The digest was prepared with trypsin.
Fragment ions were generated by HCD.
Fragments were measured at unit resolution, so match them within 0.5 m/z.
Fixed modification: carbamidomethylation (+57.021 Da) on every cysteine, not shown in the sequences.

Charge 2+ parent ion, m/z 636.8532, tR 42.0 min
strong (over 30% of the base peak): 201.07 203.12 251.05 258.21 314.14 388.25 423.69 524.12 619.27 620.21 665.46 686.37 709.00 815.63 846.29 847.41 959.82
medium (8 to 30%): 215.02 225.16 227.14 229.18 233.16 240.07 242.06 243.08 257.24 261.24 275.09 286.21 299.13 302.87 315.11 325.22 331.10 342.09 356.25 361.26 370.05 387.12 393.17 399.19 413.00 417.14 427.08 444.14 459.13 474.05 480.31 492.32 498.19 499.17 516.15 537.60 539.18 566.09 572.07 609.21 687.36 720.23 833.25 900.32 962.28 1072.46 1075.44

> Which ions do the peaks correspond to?
275.09 (y2 +QK), 388.25 (y3 +L), 516.15 (y4 +Q), 686.37 (y6 +GI), 846.29 (y7 +C), 423.69 (y7²⁺), 480.31 (y8²⁺ +L), 1072.46 (y9 +L), 201.07 (b2 +AE), 314.14 (b3 +L), 427.08 (b4 +L), 498.19 (y4-H2O), 286.21 (a3), 399.19 (a4), 687.36 (y6+i), 847.41 (y7+i)

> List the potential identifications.
AELLCGIQLQK (confident, 99%)